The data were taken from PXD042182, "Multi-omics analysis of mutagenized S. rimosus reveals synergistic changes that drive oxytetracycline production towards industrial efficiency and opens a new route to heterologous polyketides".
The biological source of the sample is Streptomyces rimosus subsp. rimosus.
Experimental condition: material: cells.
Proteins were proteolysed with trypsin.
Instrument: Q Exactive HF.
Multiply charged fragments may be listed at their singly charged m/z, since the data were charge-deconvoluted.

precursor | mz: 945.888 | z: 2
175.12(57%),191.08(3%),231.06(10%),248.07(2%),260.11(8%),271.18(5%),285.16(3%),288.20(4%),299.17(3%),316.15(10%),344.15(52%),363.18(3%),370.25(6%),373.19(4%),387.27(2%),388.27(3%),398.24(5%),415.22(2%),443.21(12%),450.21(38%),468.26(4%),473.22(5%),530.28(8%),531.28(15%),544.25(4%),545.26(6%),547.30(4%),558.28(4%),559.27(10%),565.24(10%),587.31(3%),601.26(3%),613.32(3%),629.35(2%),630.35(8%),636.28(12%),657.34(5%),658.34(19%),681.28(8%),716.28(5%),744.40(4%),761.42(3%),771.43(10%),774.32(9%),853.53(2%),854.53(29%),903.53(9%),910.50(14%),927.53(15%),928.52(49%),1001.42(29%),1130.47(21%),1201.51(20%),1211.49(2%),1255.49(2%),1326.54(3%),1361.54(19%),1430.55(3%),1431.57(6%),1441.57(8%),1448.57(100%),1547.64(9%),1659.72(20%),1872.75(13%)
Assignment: DDLVSC(cam)AEGNH(cam)ADSGMR
Certainty: 0.70
Other possibilities: none of these, 0.30
Measured neutral mass: 1889.761 Da
Labelled peaks: 175.12 -> y1 +R, 363.18 -> y3 +GM, 450.21 -> y4 +S, 565.24 -> y5 +D, 636.28 -> y6 +A, 1001.42 -> y9 +GNH(cam), 1130.47 -> y10 +E, 1201.51 -> y11 +A, 601.26 -> y11++, 1361.54 -> y12 +C(cam), 681.28 -> y12++, 1448.57 -> y13 +S, 1547.64 -> y14 +V, 774.32 -> y14++, 231.06 -> b2 +DD, 344.15 -> b3 +L, 443.21 -> b4 +V, 1255.49 -> b11, 1326.54 -> b12 +A, 1441.57 -> b13 +D, 1430.55 -> y13-H2O, 716.28 -> y13-NH3++, 316.15 -> a3, 415.22 -> a4, 248.07 -> internal-SC(cam)